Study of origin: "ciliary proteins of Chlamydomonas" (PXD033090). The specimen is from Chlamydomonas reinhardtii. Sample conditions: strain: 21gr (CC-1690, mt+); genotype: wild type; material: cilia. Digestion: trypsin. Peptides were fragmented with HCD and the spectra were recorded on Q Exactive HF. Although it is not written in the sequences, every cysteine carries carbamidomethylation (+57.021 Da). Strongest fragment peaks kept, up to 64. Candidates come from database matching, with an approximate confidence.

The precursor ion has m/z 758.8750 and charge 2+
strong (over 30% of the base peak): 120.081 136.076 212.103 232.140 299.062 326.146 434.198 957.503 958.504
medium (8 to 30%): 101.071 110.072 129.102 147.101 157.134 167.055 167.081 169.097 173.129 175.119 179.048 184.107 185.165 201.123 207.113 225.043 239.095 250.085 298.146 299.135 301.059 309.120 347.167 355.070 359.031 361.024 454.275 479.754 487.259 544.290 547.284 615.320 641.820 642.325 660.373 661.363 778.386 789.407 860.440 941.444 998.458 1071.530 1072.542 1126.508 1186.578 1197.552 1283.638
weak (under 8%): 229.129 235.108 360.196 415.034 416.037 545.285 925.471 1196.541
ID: FSPNNPAELISN[+0.9840]GR
Confidence: 0.99
Could also be: none found
Modifications: deamidation on N12 | Theoretical neutral mass: 1515.7318 Da | Explained intensity: 44% | Backbone bonds with an ion: 11 of 13
Labelled peaks: [(175.119, "y1"), (232.140, "y2"), (347.167, "y3"), (434.198, "y4"), (547.284, "y5"), (660.373, "y6"), (789.407, "y7"), (860.440, "y8"), (957.503, "y9"), (1071.530, "y10"), (641.820, "y12^2"), (235.108, "b2"), (207.113, "a2"), (299.135, "internal SPN"), (326.146, "internal PNN"), (120.081, "imm(F)"), (958.504, "y9 isotope"), (1072.542, "y10 isotope")]